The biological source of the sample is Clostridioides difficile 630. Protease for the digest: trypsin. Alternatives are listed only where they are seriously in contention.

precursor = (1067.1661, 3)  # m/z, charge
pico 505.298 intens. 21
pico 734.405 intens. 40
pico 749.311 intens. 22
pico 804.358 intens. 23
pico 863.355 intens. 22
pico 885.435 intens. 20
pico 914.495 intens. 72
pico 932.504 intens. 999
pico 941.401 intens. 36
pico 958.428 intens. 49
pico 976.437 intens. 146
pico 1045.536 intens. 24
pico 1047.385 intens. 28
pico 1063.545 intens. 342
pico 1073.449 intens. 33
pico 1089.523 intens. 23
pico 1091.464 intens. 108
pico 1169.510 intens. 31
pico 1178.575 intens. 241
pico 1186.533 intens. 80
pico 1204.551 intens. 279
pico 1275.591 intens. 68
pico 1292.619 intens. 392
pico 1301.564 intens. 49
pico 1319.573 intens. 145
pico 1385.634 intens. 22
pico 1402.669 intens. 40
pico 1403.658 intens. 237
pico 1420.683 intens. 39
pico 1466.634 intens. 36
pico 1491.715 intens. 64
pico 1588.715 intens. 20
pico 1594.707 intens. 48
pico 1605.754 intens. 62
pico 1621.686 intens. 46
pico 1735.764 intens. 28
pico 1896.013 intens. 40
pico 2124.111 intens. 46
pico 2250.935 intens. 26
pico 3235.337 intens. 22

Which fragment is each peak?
[(505.298, "y5"), (734.405, "y7 +TQ"), (932.504, "y9 +PT"), (1063.545, "y10 +M"), (1178.575, "y11 +D"), (1292.619, "y12 +N"), (1420.683, "y13 +Q"), (1491.715, "y14 +A"), (1605.754, "y15 +N"), (749.311, "b7"), (863.355, "b8 +N"), (976.437, "b9 +I"), (1091.464, "b10 +D"), (1204.551, "b11 +I"), (1319.573, "b12 +D"), (1466.634, "b13 +F"), (1594.707, "b14 +Q"), (914.495, "y9-H2O"), (1045.536, "y10-H2O"), (1275.591, "y12-NH3"), (1402.669, "y13-H2O"), (1403.658, "y13-NH3"), (1588.715, "y15-NH3"), (958.428, "b9-H2O"), (1073.449, "b10-H2O"), (1186.533, "b11-H2O"), (1301.564, "b12-H2O"), (2250.935, "b20-NH3")]

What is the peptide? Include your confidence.
N[Deamidated]GFKDGENIDIDFQNAQNDMPTTQSIASK (probable, 95%)